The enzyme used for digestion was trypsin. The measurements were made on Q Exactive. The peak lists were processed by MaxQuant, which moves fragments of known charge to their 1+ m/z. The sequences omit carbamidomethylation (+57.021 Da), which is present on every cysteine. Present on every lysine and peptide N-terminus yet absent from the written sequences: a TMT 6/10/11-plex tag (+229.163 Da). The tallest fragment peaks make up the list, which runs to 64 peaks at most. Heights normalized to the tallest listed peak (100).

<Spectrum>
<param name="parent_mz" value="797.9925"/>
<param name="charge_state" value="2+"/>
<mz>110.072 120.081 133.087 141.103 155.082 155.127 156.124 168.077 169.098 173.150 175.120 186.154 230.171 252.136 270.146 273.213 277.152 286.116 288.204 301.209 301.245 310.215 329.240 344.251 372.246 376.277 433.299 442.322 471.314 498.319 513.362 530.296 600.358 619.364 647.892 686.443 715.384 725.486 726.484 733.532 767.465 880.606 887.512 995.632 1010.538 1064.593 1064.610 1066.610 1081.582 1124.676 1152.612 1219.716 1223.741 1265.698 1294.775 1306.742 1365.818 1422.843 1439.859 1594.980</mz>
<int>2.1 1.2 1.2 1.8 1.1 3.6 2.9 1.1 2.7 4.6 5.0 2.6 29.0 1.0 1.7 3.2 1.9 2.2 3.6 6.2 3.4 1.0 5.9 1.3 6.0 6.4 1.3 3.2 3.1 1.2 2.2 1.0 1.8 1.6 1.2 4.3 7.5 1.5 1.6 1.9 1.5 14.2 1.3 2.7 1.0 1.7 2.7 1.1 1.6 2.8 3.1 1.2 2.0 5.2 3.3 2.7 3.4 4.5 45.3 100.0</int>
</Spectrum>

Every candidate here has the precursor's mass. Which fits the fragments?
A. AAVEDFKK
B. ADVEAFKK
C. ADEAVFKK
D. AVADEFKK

Option: A; peptide: AAVEDFKK.

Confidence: 99%
What each peak is:
120.08 F immonium
230.17 intact tag
273.21 a1
301.21 b1
344.25 a2
372.25 b2
376.28 y1
471.31 b3
498.32 y4 2+
600.36 b4
647.89 y7 2+
715.38 b5
733.53 y2
880.61 y3
995.63 y4
1124.68 y5
1219.72 b7
1223.74 y6
1294.78 y7
1594.98 prec